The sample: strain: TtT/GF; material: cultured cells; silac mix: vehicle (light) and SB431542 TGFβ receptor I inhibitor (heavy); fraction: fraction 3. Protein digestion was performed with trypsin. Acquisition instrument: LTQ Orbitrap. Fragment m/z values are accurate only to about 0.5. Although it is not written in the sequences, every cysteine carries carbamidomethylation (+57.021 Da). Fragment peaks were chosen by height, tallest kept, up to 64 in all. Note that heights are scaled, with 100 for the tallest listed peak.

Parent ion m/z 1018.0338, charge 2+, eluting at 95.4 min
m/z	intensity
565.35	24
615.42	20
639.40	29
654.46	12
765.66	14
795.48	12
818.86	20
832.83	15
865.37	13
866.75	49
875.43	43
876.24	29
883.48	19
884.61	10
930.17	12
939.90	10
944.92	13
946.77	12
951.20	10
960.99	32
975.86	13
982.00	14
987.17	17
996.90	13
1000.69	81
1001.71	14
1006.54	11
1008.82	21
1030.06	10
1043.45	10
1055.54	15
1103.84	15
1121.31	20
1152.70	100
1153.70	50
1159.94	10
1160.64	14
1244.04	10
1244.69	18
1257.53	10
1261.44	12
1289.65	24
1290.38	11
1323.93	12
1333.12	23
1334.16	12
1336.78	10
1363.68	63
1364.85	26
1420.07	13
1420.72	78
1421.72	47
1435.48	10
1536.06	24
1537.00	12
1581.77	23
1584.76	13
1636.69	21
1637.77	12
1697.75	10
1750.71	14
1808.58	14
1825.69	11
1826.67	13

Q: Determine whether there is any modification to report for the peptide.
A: Yes. Modification(s): a heavy SILAC label on K18.

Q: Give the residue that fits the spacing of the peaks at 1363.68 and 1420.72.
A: The match is glycine (G): gap 57.04, residue mass 57.02.

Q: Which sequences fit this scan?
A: WVLTDGPNPPYMVLLEGK[+6.0201]
Estimated confidence: very strong

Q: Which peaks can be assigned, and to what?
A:
y5	565.35
b5	615.42
b6-H2O	654.46
y7	795.48
y15++	818.86
b8-H2O	865.37
y16++	875.43
b8	883.48
b8 M+1	884.61
y9	1055.54
y10	1152.70
y10 M+1	1153.70
y12	1363.68
y12 M+1	1364.85
y13	1420.72
y13 M+1	1421.72
y15	1636.69
y15 M+1	1637.77

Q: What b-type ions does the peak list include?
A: b5 and b8.

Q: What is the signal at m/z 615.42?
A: It is b5 at m/z 615.42: the first 5 residues (WVLTD), charge 1+.